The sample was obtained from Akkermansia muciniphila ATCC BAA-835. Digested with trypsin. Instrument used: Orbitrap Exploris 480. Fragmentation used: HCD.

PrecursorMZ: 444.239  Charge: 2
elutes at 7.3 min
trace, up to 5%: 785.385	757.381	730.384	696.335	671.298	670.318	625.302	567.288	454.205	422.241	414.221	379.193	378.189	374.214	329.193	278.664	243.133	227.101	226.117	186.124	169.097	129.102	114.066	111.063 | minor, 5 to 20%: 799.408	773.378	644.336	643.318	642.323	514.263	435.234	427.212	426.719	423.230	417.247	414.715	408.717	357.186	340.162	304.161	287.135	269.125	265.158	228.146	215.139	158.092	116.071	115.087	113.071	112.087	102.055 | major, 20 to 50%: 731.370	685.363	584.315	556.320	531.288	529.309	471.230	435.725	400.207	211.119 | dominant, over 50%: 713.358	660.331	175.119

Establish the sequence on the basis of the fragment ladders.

The precursor's neutral mass is 886.463 Da, given m/z 444.239 and charge 2+.

Starting from water plus a proton (19.018), the y series reads from the C-terminus:
y1 175.119: +156.101 = R
y2 304.161: +129.042 = E
y3 417.247: +113.086 = L/I
y4 531.288: +114.041 = N
y5 660.331: +129.043 = E
Subtracting the last y ion from MH+: 227.14 = a gap that could be A + R, or L/I + N, or Q + V

We read the b series from the N-terminus, starting from a proton (1.007):
b2 228.146: +227.139 = a gap that could be A + R, or L/I + N, or Q + V
b3 357.186: +129.040 = E
b4 471.230: +114.044 = N
b5 584.315: +113.085 = L/I
b6 713.358: +129.043 = E
Delta (MH+ - H2O - last b): 156.10 = R

The steps fix (227.139 Da)ENLER, where a mass stands for residues that they leave open. Read L as L or I.

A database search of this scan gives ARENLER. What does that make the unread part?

227.139 Da is AR, whose residues add up to 227.138.
Total: 886.462 Da calculated, 886.463 Da from the precursor.

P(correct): 0.99
Peak identities: imm. E (102.055), imm. R-NH3 (112.087), y1-NH3 (158.092), y1 (175.119), b2-NH3 (211.119), int(LE-CO) (215.139), b2 (228.146), int(LE) (243.133), y2-NH3 (287.135), y2 (304.161), a3 (329.193), b3-NH3 (340.162), b3 (357.186), y6-NH3^2 (400.207), y6^2 (408.717), y3 (417.247), precursor-H2O^2 (435.234), precursor-NH3^2 (435.725), b4-NH3 (454.205), b4 (471.230), y4-NH3 (514.263), y4 (531.288), a5 (556.320), b5-NH3 (567.288), b5 (584.315), y5-H2O (642.323), y5 (660.331), a6 (685.363), b6-NH3 (696.335), b6 (713.358), y6-NH3 (799.408)